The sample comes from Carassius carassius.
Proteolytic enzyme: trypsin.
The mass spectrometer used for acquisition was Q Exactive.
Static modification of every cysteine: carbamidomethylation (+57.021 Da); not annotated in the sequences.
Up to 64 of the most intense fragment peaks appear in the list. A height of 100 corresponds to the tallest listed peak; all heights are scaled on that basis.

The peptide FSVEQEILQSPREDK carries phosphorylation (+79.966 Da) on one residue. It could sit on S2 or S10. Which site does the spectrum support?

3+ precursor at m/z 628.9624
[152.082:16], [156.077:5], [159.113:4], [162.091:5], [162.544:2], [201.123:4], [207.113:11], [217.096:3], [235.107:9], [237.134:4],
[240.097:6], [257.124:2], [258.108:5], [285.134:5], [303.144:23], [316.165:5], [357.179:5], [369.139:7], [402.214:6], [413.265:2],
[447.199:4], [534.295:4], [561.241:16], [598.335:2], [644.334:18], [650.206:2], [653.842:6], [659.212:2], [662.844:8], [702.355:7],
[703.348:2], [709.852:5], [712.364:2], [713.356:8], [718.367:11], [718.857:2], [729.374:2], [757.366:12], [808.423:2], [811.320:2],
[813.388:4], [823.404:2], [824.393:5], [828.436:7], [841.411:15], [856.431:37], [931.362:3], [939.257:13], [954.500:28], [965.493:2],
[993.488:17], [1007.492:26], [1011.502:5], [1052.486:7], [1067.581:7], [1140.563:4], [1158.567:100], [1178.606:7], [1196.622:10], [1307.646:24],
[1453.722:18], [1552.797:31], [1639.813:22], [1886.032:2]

The site is S10, and the peptide is written FSVEQEILQS(ph)PREDK. Looking at b(2)+ at 235.107, y(6)+ at 811.320 and y(8)+ at 1052.486, the match is with S10, not with S2.

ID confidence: 0.99
Labelled peaks: 207.113 = a(2)+; 217.096 = b(2)-H2O+; 235.107 = b(2)+; 316.165 = b(3)-H2O+; 357.179 = y(6)-H3PO4++; 534.295 = y(9)-H3PO4++; 644.334 = y(5)+; 662.844 = y(11)-H3PO4++; 713.356 = y(6)-H3PO4+; 811.320 = y(6)+; 841.411 = y(7)-H3PO4+; 954.500 = y(8)-H3PO4+; 1052.486 = y(8)+; 1067.581 = y(9)-H3PO4+; 1196.622 = y(10)-H3PO4+; 1453.722 = y(12)-H3PO4+; 1552.797 = y(13)-H3PO4+; 1639.813 = y(14)-H3PO4+